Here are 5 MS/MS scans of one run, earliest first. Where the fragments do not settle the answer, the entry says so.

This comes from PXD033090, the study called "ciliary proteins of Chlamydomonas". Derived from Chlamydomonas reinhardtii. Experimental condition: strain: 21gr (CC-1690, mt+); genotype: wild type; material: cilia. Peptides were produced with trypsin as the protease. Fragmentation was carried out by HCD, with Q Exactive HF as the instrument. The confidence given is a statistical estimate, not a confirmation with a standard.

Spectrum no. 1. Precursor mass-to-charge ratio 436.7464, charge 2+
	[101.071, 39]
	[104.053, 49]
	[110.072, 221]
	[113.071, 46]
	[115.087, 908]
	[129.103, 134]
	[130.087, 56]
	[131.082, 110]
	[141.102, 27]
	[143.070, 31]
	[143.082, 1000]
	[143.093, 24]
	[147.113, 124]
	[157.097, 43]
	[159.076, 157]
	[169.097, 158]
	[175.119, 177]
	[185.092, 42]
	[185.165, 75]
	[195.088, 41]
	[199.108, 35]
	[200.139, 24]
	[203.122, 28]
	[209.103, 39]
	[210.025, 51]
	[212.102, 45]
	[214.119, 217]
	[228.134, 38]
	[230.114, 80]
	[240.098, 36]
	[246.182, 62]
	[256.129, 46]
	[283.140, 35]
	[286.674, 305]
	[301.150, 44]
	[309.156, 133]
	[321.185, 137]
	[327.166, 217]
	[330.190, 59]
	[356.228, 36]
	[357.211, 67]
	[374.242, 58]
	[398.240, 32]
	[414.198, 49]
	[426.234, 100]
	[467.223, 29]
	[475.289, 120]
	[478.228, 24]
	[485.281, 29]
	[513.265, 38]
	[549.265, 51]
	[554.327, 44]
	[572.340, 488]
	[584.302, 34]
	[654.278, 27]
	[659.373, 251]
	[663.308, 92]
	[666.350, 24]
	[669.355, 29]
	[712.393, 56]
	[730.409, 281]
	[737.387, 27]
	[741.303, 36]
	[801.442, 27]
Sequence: AAASPTQVK, probability 0.99
Elemental formula: C37H65N11O13 | Theoretical neutral mass: 871.4763 Da | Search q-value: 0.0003 | Stretches of unproven order: none
Marked peaks:
	[101.071, 39] = immonium Q
	[104.053, 49] = n/a
	[110.072, 221] = n/a
	[113.071, 46] = n/a
	[115.087, 908] = a_2
	[129.103, 134] = y_1-H2O
	[130.087, 56] = y_1-NH3
	[131.082, 110] = internal AS-CO
	[141.102, 27] = n/a
	[143.070, 31] = n/a
	[143.082, 1000] = b_2
	[143.093, 24] = n/a
	[147.113, 124] = y_1
	[157.097, 43] = internal SP-CO
	[159.076, 157] = internal AS
	[169.097, 158] = n/a
	[175.119, 177] = n/a
	[185.092, 42] = internal SP
	[185.165, 75] = n/a
	[195.088, 41] = n/a
	[199.108, 35] = internal PT
	[200.139, 24] = internal QV-CO
	[203.122, 28] = n/a
	[209.103, 39] = n/a
	[210.025, 51] = n/a
	[212.102, 45] = internal TQ-H2O
	[214.119, 217] = b_3
	[228.134, 38] = internal QV
	[230.114, 80] = internal TQ
	[240.098, 36] = n/a
	[246.182, 62] = y_2
	[256.129, 46] = internal ASP
	[283.140, 35] = b_4-H2O
	[286.674, 305] = y_5++
	[301.150, 44] = b_4
	[309.156, 133] = internal PTQ-H2O
	[321.185, 137] = y_6-H2O++
	[327.166, 217] = internal PTQ
	[330.190, 59] = y_6++
	[356.228, 36] = y_3-H2O
	[357.211, 67] = y_3-NH3
	[374.242, 58] = y_3
	[398.240, 32] = n/a
	[414.198, 49] = internal SPTQ
	[426.234, 100] = internal PTQV
	[467.223, 29] = n/a
	[475.289, 120] = y_4
	[478.228, 24] = n/a
	[485.281, 29] = n/a
	[513.265, 38] = n/a
	[549.265, 51] = n/a
	[554.327, 44] = y_5-H2O
	[572.340, 488] = y_5
	[584.302, 34] = n/a
	[654.278, 27] = n/a
	[659.373, 251] = y_6
	[663.308, 92] = n/a
	[666.350, 24] = n/a
	[669.355, 29] = n/a
	[712.393, 56] = y_7-H2O
	[730.409, 281] = y_7
	[737.387, 27] = n/a
	[741.303, 36] = n/a
	[801.442, 27] = y_8

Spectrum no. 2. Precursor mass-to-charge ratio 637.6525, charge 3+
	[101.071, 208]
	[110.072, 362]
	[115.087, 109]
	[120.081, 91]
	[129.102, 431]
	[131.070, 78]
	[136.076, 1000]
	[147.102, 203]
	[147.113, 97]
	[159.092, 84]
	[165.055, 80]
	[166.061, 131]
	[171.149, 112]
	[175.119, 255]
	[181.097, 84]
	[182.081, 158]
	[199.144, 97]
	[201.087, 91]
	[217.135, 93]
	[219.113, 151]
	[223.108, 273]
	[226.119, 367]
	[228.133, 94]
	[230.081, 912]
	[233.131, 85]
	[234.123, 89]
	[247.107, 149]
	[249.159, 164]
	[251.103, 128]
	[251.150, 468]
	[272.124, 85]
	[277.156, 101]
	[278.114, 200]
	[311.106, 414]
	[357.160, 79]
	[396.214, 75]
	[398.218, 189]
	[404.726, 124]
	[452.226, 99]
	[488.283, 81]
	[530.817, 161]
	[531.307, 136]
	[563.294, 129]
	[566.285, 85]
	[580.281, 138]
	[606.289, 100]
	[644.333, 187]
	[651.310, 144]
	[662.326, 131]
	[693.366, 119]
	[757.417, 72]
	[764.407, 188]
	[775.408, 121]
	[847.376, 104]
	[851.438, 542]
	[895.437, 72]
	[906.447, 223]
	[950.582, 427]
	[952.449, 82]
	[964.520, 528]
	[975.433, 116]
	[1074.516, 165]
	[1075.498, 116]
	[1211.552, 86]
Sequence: KAEALWHVQEDDEALR with an M+1 precursor, probability 0.70
Marked peaks:
	[101.071, 208] = immonium Q
	[110.072, 362] = immonium H
	[115.087, 109] = n/a
	[120.081, 91] = n/a
	[129.102, 431] = n/a
	[131.070, 78] = n/a
	[136.076, 1000] = n/a
	[147.102, 203] = n/a
	[147.113, 97] = n/a
	[159.092, 84] = immonium W
	[165.055, 80] = n/a
	[166.061, 131] = n/a
	[171.149, 112] = n/a
	[175.119, 255] = y_1
	[181.097, 84] = n/a
	[182.081, 158] = n/a
	[199.144, 97] = n/a
	[201.087, 91] = n/a
	[217.135, 93] = n/a
	[219.113, 151] = n/a
	[223.108, 273] = n/a
	[226.119, 367] = n/a
	[228.133, 94] = n/a
	[230.081, 912] = n/a
	[233.131, 85] = n/a
	[234.123, 89] = n/a
	[247.107, 149] = n/a
	[249.159, 164] = n/a
	[251.103, 128] = n/a
	[251.150, 468] = n/a
	[272.124, 85] = n/a
	[277.156, 101] = n/a
	[278.114, 200] = n/a
	[311.106, 414] = n/a
	[357.160, 79] = n/a
	[396.214, 75] = n/a
	[398.218, 189] = n/a
	[404.726, 124] = n/a
	[452.226, 99] = n/a
	[488.283, 81] = y_4
	[530.817, 161] = n/a
	[531.307, 136] = n/a
	[563.294, 129] = n/a
	[566.285, 85] = n/a
	[580.281, 138] = n/a
	[606.289, 100] = y_10++
	[644.333, 187] = n/a
	[651.310, 144] = n/a
	[662.326, 131] = n/a
	[693.366, 119] = n/a
	[757.417, 72] = n/a
	[764.407, 188] = n/a
	[775.408, 121] = n/a
	[847.376, 104] = y_7
	[851.438, 542] = n/a
	[895.437, 72] = n/a
	[906.447, 223] = n/a
	[950.582, 427] = n/a
	[952.449, 82] = n/a
	[964.520, 528] = n/a
	[975.433, 116] = y_8
	[1074.516, 165] = y_9
	[1075.498, 116] = n/a
	[1211.552, 86] = y_10

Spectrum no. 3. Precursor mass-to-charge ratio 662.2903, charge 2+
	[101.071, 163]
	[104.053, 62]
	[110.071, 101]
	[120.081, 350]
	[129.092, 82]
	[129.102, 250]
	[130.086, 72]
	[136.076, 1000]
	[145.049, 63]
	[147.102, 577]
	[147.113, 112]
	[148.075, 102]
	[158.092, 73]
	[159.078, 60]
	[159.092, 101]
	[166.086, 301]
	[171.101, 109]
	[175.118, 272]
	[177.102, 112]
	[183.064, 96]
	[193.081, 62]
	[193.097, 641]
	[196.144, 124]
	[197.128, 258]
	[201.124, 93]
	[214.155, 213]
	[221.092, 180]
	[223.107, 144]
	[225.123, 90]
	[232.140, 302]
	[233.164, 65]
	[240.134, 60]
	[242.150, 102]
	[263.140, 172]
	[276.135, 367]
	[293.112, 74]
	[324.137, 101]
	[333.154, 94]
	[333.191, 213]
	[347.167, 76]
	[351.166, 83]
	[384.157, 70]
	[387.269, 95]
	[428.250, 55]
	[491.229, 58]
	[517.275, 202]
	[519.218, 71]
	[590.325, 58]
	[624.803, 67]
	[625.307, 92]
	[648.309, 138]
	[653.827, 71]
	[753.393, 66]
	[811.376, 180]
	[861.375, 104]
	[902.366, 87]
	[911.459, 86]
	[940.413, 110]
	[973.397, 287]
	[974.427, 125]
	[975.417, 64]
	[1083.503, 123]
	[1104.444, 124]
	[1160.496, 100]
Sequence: YGYEYMGLN(deam)GR, probability 0.99
Elemental formula: C59H82N14O19S | Theoretical neutral mass: 1322.5601 Da | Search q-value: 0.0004 | Stretches of unproven order: G7-L8
Marked peaks:
	[101.071, 163] = n/a
	[104.053, 62] = immonium M
	[110.071, 101] = n/a
	[120.081, 350] = n/a
	[129.092, 82] = n/a
	[129.102, 250] = n/a
	[130.086, 72] = n/a
	[136.076, 1000] = immonium Y
	[145.049, 63] = n/a
	[147.102, 577] = n/a
	[147.113, 112] = n/a
	[148.075, 102] = n/a
	[158.092, 73] = y_1-NH3
	[159.078, 60] = n/a
	[159.092, 101] = n/a
	[166.086, 301] = n/a
	[171.101, 109] = n/a
	[175.118, 272] = y_1
	[177.102, 112] = n/a
	[183.064, 96] = n/a
	[193.081, 62] = n/a
	[193.097, 641] = a_2
	[196.144, 124] = n/a
	[197.128, 258] = n/a
	[201.124, 93] = n/a
	[214.155, 213] = n/a
	[221.092, 180] = b_2
	[223.107, 144] = n/a
	[225.123, 90] = n/a
	[232.140, 302] = y_2
	[233.164, 65] = n/a
	[240.134, 60] = n/a
	[242.150, 102] = n/a
	[263.140, 172] = n/a
	[276.135, 367] = n/a
	[293.112, 74] = n/a
	[324.137, 101] = n/a
	[333.154, 94] = n/a
	[333.191, 213] = n/a
	[347.167, 76] = y_3
	[351.166, 83] = n/a
	[384.157, 70] = b_3
	[387.269, 95] = n/a
	[428.250, 55] = n/a
	[491.229, 58] = n/a
	[517.275, 202] = y_5
	[519.218, 71] = n/a
	[590.325, 58] = n/a
	[624.803, 67] = n/a
	[625.307, 92] = n/a
	[648.309, 138] = y_6
	[653.827, 71] = n/a
	[753.393, 66] = n/a
	[811.376, 180] = y_7
	[861.375, 104] = n/a
	[902.366, 87] = n/a
	[911.459, 86] = n/a
	[940.413, 110] = y_8
	[973.397, 287] = n/a
	[974.427, 125] = n/a
	[975.417, 64] = n/a
	[1083.503, 123] = n/a
	[1104.444, 124] = n/a
	[1160.496, 100] = y_10

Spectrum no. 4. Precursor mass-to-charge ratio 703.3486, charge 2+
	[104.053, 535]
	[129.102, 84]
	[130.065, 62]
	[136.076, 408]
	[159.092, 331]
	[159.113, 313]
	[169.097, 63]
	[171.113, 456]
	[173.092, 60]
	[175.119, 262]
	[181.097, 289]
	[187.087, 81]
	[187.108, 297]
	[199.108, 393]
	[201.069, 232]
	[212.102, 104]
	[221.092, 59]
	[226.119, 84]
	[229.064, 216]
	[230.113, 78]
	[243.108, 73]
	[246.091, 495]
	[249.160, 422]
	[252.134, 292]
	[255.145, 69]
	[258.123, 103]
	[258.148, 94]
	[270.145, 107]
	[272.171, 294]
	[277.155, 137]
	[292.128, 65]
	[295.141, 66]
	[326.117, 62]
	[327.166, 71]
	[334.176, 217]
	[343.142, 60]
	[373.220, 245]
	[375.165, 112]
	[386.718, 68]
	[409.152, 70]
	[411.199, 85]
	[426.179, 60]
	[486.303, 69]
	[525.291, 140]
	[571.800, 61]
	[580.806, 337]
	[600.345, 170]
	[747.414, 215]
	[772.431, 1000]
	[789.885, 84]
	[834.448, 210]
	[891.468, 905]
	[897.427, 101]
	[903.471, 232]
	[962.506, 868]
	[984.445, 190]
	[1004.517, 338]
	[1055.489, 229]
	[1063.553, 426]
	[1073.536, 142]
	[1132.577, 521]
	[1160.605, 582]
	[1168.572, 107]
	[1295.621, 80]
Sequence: MNPTAGSFNITPR, probability 0.99
Elemental formula: C60H96N18O19S | Theoretical neutral mass: 1404.6820 Da | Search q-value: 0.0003 | Stretches of unproven order: M1-N2
Marked peaks:
	[104.053, 535] = immonium M
	[129.102, 84] = n/a
	[130.065, 62] = n/a
	[136.076, 408] = n/a
	[159.092, 331] = n/a
	[159.113, 313] = n/a
	[169.097, 63] = n/a
	[171.113, 456] = internal PT-CO
	[173.092, 60] = internal TA
	[175.119, 262] = y_1
	[181.097, 289] = internal PT-H2O
	[187.087, 81] = n/a
	[187.108, 297] = n/a
	[199.108, 393] = internal PT
	[201.069, 232] = n/a
	[212.102, 104] = internal NP
	[221.092, 59] = n/a
	[226.119, 84] = n/a
	[229.064, 216] = b_2-NH3
	[230.113, 78] = internal TAG
	[243.108, 73] = n/a
	[246.091, 495] = b_2
	[249.160, 422] = n/a
	[252.134, 292] = internal PTA-H2O
	[255.145, 69] = y_2-NH3
	[258.123, 103] = n/a
	[258.148, 94] = n/a
	[270.145, 107] = internal PTA
	[272.171, 294] = y_2
	[277.155, 137] = n/a
	[292.128, 65] = internal GSF
	[295.141, 66] = n/a
	[326.117, 62] = b_3-NH3
	[327.166, 71] = internal PTAG
	[334.176, 217] = n/a
	[343.142, 60] = b_3
	[373.220, 245] = y_3
	[375.165, 112] = n/a
	[386.718, 68] = n/a
	[409.152, 70] = n/a
	[411.199, 85] = n/a
	[426.179, 60] = b_4-H2O
	[486.303, 69] = y_4
	[525.291, 140] = n/a
	[571.800, 61] = y_11-H2O++
	[580.806, 337] = y_11++
	[600.345, 170] = y_5
	[747.414, 215] = y_6
	[772.431, 1000] = n/a
	[789.885, 84] = n/a
	[834.448, 210] = y_7
	[891.468, 905] = y_8
	[897.427, 101] = n/a
	[903.471, 232] = n/a
	[962.506, 868] = y_9
	[984.445, 190] = n/a
	[1004.517, 338] = n/a
	[1055.489, 229] = n/a
	[1063.553, 426] = y_10
	[1073.536, 142] = n/a
	[1132.577, 521] = n/a
	[1160.605, 582] = y_11
	[1168.572, 107] = n/a
	[1295.621, 80] = n/a

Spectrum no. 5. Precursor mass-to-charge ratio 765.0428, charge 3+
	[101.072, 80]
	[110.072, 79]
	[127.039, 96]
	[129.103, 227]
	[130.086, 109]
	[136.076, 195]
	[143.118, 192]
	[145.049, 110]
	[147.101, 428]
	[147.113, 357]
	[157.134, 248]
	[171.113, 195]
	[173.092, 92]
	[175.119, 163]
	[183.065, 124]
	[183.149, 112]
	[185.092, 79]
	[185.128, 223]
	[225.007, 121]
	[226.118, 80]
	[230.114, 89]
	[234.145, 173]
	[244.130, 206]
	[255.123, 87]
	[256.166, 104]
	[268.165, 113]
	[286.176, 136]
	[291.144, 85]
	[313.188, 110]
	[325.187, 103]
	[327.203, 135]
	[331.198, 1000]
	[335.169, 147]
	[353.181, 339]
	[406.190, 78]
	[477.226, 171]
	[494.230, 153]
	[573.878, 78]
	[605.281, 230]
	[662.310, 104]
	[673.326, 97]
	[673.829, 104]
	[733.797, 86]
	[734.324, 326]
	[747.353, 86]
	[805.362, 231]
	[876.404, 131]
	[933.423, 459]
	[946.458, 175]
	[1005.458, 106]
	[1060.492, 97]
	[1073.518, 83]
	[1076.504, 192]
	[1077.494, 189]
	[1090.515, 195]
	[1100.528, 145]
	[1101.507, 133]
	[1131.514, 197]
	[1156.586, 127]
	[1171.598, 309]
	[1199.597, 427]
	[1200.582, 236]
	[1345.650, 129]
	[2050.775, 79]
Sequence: AVPGPTPPEGGGSAALGAAEQAC(cam)AR with an M+1 precursor, probability 0.90
Elemental formula: C95H154N30O34S | Theoretical neutral mass: 2291.0964 Da | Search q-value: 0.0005 | Stretches of unproven order: A1-V2, P5-L16, C23-A24
Marked peaks:
	[101.072, 80] = immonium Q
	[110.072, 79] = n/a
	[127.039, 96] = n/a
	[129.103, 227] = n/a
	[130.086, 109] = n/a
	[136.076, 195] = n/a
	[143.118, 192] = a_2
	[145.049, 110] = n/a
	[147.101, 428] = n/a
	[147.113, 357] = n/a
	[157.134, 248] = n/a
	[171.113, 195] = b_2
	[173.092, 92] = n/a
	[175.119, 163] = y_1
	[183.065, 124] = n/a
	[183.149, 112] = n/a
	[185.092, 79] = n/a
	[185.128, 223] = n/a
	[225.007, 121] = n/a
	[226.118, 80] = n/a
	[230.114, 89] = internal SAA
	[234.145, 173] = n/a
	[244.130, 206] = n/a
	[255.123, 87] = n/a
	[256.166, 104] = internal AAL
	[268.165, 113] = b_3
	[286.176, 136] = n/a
	[291.144, 85] = n/a
	[313.188, 110] = internal AALG
	[325.187, 103] = b_4
	[327.203, 135] = n/a
	[331.198, 1000] = n/a
	[335.169, 147] = n/a
	[353.181, 339] = internal PGPT
	[406.190, 78] = y_3
	[477.226, 171] = y_4
	[494.230, 153] = n/a
	[573.878, 78] = n/a
	[605.281, 230] = y_5
	[662.310, 104] = n/a
	[673.326, 97] = n/a
	[673.829, 104] = n/a
	[733.797, 86] = n/a
	[734.324, 326] = y_6
	[747.353, 86] = n/a
	[805.362, 231] = y_7
	[876.404, 131] = y_8
	[933.423, 459] = y_9
	[946.458, 175] = n/a
	[1005.458, 106] = n/a
	[1060.492, 97] = n/a
	[1073.518, 83] = n/a
	[1076.504, 192] = n/a
	[1077.494, 189] = n/a
	[1090.515, 195] = n/a
	[1100.528, 145] = y_11-NH3
	[1101.507, 133] = n/a
	[1131.514, 197] = n/a
	[1156.586, 127] = n/a
	[1171.598, 309] = n/a
	[1199.597, 427] = n/a
	[1200.582, 236] = n/a
	[1345.650, 129] = n/a
	[2050.775, 79] = n/a